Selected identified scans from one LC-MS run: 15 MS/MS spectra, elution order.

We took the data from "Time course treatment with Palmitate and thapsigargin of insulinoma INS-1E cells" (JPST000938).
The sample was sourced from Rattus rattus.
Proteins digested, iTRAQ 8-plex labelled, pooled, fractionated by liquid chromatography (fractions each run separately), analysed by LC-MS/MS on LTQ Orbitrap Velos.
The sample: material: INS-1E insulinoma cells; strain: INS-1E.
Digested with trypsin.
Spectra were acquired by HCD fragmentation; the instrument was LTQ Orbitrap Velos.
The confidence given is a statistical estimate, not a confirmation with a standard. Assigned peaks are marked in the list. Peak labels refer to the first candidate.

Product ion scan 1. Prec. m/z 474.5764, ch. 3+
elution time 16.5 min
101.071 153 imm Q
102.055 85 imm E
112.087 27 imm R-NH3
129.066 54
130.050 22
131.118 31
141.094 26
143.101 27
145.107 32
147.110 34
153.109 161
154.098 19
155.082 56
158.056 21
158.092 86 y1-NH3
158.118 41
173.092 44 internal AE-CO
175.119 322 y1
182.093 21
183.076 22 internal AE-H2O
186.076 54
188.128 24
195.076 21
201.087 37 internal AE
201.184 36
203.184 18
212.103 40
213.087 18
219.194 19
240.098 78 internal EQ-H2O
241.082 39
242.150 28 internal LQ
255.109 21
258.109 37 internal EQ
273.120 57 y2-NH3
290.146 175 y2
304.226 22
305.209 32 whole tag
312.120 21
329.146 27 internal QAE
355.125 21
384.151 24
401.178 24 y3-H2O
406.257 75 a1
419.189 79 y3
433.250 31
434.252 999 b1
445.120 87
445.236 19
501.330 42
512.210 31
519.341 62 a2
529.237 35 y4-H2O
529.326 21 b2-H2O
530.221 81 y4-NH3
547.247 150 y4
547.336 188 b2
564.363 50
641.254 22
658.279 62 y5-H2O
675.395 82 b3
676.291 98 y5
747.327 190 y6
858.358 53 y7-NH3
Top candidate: [+304.2054]-ELQAEQEDR
Conf.: 0.99
Calculated mass: 1420.7101 Da
Order not shown by the fragments: none

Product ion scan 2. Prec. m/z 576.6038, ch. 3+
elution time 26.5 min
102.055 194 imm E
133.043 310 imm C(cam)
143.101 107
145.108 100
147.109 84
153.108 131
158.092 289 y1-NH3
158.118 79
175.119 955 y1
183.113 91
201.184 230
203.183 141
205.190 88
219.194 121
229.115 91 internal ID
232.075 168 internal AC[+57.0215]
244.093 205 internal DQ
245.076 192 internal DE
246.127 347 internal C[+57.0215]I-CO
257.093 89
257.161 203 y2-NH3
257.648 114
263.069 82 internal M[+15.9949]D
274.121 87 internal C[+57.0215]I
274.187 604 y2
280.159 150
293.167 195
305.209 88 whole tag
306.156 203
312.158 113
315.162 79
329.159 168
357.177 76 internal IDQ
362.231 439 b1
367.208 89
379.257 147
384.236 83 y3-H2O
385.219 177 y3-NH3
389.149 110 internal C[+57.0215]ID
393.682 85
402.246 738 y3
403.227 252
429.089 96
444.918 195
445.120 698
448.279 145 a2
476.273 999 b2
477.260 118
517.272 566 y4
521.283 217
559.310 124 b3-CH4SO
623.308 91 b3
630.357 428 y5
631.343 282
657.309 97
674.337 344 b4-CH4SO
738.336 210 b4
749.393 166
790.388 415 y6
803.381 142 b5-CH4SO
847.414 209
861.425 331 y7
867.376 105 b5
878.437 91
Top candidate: [+304.2054]-GNM[+15.9949]DEAC[+57.0215]IDQVR
Conf.: 0.99
Calculated mass: 1726.7921 Da
Order not shown by the fragments: none

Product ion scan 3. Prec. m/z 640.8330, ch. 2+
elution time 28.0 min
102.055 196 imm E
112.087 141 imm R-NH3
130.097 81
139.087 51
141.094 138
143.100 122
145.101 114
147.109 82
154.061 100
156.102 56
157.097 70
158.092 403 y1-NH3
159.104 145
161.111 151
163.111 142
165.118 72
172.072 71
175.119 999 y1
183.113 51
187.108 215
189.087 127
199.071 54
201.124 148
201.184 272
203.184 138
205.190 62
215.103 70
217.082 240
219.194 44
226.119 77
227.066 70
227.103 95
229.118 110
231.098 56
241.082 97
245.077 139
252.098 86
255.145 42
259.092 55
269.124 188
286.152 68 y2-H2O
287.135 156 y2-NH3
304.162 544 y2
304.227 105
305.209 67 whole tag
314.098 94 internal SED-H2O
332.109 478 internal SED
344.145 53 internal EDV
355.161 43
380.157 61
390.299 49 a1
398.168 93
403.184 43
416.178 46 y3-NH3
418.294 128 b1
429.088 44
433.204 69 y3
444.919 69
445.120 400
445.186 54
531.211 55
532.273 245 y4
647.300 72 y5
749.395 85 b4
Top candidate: [+304.2054]-ISEDVEER
Conf.: 0.99
Calculated mass: 1279.6563 Da
Order not shown by the fragments: S2-E3

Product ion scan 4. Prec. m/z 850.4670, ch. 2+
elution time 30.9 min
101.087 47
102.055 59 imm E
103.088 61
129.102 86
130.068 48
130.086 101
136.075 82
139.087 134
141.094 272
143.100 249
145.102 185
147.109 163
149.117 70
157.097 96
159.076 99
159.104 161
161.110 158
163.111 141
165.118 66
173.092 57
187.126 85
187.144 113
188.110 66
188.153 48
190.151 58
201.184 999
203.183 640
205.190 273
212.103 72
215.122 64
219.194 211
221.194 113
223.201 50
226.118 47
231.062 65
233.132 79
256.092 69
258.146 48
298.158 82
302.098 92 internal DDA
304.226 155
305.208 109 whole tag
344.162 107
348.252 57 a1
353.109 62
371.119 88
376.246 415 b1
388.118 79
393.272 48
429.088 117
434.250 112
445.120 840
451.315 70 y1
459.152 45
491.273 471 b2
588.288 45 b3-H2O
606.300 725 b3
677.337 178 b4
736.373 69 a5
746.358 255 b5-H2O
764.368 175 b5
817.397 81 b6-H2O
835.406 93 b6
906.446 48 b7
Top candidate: [+304.2054]-ADDASAATIEK[+304.2054]
Conf.: 0.99
Calculated mass: 1698.9250 Da
Order not shown by the fragments: T8-E10

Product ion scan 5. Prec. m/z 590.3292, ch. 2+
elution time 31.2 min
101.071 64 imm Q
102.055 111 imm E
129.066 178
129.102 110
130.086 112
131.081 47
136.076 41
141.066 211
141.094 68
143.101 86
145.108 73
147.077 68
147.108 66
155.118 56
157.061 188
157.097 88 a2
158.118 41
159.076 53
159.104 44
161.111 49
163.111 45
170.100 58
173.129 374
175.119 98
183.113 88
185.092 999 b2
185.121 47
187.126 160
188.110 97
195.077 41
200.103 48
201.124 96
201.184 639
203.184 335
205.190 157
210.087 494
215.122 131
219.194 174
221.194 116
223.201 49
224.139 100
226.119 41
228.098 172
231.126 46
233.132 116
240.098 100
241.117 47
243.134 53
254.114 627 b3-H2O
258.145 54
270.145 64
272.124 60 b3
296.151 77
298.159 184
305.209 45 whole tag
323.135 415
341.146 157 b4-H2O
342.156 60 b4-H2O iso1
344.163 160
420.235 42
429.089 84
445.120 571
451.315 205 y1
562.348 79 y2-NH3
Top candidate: [+42.0106]-AASSLEQK[+304.2054]
Conf.: 0.90
Calculated mass: 1178.6450 Da
Order not shown by the fragments: A1-A2, S4-Q7

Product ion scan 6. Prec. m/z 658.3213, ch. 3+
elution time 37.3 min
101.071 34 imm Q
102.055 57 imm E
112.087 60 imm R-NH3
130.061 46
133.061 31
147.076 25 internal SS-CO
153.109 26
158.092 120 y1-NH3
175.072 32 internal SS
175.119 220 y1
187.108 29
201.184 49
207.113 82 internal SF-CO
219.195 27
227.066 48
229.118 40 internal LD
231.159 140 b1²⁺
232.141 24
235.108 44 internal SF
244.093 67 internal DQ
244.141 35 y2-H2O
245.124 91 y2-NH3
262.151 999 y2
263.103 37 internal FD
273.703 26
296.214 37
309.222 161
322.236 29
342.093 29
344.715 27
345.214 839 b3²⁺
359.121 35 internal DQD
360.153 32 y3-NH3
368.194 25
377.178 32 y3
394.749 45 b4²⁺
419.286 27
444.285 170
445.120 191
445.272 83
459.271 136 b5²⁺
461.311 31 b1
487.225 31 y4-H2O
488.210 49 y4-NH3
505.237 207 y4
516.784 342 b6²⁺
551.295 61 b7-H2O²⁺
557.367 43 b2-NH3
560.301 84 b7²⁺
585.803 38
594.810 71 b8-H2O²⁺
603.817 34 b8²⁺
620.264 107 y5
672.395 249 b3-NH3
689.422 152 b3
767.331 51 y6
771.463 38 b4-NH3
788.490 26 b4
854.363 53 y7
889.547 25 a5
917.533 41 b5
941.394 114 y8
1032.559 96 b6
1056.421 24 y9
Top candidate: [+304.2054]-RLDVEDSSFDQDSR
Conf.: 0.99
Calculated mass: 1971.9441 Da
Order not shown by the fragments: L2-D3

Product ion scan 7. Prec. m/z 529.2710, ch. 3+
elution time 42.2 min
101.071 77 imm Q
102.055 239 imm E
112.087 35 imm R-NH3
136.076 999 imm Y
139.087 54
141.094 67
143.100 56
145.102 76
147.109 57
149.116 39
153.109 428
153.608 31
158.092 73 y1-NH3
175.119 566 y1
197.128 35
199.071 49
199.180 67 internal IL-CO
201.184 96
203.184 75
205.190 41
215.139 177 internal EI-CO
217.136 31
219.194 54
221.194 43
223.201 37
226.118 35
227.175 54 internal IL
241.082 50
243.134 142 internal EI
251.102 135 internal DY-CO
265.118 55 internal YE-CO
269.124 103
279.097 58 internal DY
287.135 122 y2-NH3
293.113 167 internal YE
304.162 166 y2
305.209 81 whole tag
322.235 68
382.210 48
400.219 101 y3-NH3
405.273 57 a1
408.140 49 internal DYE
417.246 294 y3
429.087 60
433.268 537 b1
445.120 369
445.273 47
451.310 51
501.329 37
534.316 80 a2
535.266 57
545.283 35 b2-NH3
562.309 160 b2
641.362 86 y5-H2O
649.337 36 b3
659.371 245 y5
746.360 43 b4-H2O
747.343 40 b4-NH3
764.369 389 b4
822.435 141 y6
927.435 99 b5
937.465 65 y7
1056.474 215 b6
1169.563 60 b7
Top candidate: [+304.2054]-QESDYEILER
Conf.: 0.99
Calculated mass: 1584.7938 Da
Order not shown by the fragments: none

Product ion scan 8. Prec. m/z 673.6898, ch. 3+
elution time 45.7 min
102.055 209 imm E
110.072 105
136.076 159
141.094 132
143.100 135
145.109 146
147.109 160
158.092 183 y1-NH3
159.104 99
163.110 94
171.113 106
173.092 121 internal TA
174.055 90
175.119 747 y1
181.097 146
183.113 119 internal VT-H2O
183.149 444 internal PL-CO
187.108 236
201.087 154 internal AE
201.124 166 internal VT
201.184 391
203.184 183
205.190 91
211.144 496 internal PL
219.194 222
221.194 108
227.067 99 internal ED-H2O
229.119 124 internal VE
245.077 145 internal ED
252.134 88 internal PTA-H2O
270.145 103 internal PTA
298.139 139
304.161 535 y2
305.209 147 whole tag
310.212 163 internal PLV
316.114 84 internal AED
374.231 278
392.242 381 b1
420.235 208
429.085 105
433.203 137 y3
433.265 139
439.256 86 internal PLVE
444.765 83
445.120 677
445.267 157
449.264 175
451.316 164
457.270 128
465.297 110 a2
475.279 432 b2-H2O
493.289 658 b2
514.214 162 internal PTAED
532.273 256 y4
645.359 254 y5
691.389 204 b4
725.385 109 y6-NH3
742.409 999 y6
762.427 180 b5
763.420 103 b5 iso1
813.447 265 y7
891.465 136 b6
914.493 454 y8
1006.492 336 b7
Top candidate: [+304.2054]-STPTAEDVTAPLVEER
Conf.: 0.99
Calculated mass: 2018.0475 Da
Order not shown by the fragments: P3-T4

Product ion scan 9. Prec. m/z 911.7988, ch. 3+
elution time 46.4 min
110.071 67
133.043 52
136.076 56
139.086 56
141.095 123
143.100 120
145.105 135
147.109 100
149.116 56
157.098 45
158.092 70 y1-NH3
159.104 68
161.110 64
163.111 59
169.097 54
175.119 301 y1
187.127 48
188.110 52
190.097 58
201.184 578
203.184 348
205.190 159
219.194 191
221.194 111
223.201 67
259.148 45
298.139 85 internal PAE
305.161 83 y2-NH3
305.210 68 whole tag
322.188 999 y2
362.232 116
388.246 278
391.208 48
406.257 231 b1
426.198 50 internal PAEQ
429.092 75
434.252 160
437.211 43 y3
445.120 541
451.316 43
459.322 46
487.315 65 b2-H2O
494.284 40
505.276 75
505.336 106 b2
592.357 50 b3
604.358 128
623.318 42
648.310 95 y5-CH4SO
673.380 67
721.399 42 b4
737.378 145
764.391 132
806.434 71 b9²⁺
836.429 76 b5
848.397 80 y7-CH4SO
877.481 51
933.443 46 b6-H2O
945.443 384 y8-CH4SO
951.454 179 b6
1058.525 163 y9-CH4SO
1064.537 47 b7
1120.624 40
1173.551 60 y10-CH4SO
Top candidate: [+304.2054]-TVSEDDLK[+304.2054]DIPAEQM[+15.9949]DFR
Conf.: 0.99
Calculated mass: 2732.3788 Da
Order not shown by the fragments: K8-D9, I10-M15

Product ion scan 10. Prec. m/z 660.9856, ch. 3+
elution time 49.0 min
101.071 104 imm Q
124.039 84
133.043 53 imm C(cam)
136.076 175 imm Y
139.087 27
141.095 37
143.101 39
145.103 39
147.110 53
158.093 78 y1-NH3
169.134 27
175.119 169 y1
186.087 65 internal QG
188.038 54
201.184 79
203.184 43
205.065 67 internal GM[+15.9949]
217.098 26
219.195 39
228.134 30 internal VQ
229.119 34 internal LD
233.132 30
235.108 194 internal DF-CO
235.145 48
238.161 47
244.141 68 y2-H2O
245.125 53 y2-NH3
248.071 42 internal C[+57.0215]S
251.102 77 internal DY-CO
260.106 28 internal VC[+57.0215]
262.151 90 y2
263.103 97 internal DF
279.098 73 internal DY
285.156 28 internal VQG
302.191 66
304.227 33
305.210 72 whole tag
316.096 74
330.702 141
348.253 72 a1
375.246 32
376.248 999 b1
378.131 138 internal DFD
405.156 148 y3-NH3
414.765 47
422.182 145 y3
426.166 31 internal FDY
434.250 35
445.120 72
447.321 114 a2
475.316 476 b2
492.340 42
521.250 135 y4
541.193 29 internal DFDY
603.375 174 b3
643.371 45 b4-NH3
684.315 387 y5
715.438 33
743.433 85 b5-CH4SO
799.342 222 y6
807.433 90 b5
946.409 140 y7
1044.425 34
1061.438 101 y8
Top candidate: [+304.2054]-AVQGM[+15.9949]LDFDYVC[+57.0215]SR
Conf.: 0.99
Calculated mass: 1979.9388 Da
Order not shown by the fragments: G4-M5

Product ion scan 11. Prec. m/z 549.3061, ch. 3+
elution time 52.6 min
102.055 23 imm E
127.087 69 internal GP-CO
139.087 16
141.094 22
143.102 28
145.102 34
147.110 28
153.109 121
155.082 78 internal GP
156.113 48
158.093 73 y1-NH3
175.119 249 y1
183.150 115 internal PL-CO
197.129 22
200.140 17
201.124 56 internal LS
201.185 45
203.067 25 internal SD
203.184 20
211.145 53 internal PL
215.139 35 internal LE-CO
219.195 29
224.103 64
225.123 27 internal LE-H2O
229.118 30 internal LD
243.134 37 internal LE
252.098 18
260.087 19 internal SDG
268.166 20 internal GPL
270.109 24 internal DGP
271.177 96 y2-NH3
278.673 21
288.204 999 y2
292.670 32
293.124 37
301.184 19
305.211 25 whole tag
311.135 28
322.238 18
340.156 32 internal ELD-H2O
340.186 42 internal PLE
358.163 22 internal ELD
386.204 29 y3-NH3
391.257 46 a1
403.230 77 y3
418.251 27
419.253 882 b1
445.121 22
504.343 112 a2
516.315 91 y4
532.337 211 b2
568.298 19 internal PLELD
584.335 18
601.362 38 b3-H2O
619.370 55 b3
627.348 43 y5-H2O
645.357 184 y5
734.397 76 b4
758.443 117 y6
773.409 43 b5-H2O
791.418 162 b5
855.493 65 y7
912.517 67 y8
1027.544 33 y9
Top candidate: [+304.2054]-NLSDGPLELDLR
Conf.: 0.99
Calculated mass: 1644.8990 Da
Order not shown by the fragments: none

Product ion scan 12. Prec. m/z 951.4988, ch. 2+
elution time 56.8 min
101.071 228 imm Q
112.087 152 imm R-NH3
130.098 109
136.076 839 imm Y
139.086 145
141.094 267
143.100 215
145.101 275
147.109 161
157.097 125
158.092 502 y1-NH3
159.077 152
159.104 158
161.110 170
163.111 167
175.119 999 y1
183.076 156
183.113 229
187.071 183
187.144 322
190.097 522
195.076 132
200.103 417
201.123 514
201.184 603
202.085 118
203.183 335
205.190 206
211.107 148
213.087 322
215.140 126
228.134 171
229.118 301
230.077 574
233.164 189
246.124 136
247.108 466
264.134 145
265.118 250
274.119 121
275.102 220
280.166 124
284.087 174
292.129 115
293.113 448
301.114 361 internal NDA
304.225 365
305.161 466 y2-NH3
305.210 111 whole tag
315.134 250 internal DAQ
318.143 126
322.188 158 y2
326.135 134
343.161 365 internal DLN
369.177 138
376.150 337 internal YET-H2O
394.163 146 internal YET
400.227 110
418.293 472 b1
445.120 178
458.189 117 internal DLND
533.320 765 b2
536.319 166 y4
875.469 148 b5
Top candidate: [+304.2054]-LDLNDAQYETLFR
Conf.: 0.99
Calculated mass: 1900.9837 Da
Order not shown by the fragments: L3-D5, A6-E9, T10-L11

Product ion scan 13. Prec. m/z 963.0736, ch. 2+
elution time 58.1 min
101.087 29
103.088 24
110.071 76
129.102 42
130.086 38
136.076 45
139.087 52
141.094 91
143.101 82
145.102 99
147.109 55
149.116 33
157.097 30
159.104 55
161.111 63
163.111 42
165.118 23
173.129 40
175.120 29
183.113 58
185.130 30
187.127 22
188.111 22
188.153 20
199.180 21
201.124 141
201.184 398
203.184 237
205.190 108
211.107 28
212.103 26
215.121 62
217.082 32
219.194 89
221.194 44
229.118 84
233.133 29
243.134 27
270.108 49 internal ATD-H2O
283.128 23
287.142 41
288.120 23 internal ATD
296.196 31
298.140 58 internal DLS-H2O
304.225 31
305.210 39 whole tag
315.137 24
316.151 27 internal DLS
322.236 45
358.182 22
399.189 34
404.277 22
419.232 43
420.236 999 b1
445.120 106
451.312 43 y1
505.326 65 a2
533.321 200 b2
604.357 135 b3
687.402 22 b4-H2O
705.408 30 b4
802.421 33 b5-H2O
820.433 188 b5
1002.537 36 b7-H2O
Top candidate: [+304.2054]-DLATDLSLIEVK[+304.2054]
Conf.: 0.99
Calculated mass: 1924.1342 Da
Order not shown by the fragments: L6-V11

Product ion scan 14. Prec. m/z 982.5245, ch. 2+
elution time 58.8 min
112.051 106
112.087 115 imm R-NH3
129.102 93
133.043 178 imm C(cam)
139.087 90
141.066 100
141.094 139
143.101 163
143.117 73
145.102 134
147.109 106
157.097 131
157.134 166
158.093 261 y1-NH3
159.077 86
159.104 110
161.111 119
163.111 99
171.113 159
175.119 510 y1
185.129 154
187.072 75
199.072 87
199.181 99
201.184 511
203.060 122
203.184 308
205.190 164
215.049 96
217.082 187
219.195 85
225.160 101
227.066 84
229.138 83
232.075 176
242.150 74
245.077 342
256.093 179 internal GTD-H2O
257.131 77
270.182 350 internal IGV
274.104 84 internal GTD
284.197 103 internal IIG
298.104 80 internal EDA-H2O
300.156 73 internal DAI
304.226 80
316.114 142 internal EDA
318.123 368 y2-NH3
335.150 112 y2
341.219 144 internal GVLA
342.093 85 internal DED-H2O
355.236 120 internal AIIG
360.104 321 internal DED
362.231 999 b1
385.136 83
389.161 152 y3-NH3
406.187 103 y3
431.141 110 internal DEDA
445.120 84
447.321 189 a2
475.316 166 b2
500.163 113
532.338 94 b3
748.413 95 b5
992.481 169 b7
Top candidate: [+304.2054]-GLGTDEDAIIGVLAC[+57.0215]R
Conf.: 0.99
Calculated mass: 1963.0351 Da
Order not shown by the fragments: T4-D5, E6-D7, A8-L13

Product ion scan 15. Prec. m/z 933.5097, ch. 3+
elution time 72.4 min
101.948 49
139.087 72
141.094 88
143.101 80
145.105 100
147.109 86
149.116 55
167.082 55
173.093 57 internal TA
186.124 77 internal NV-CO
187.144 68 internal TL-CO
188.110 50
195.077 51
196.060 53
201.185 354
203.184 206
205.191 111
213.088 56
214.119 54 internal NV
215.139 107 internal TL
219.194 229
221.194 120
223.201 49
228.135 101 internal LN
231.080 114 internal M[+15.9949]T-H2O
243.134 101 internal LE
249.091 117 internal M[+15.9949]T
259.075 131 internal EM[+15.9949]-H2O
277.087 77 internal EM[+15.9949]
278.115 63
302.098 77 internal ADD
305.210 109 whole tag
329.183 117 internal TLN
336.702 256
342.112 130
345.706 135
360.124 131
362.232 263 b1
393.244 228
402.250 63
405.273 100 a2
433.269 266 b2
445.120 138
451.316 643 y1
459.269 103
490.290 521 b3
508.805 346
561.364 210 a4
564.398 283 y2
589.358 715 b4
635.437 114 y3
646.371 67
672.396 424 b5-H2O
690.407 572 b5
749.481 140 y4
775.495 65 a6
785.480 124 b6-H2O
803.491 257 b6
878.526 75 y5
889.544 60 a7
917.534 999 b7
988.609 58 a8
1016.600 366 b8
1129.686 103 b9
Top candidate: [+304.2054]-GAGVTLNVLEM[+15.9949]TADDLENALK[+304.2054]
Conf.: 0.99
Calculated mass: 2797.4993 Da
Order not shown by the fragments: E10-L16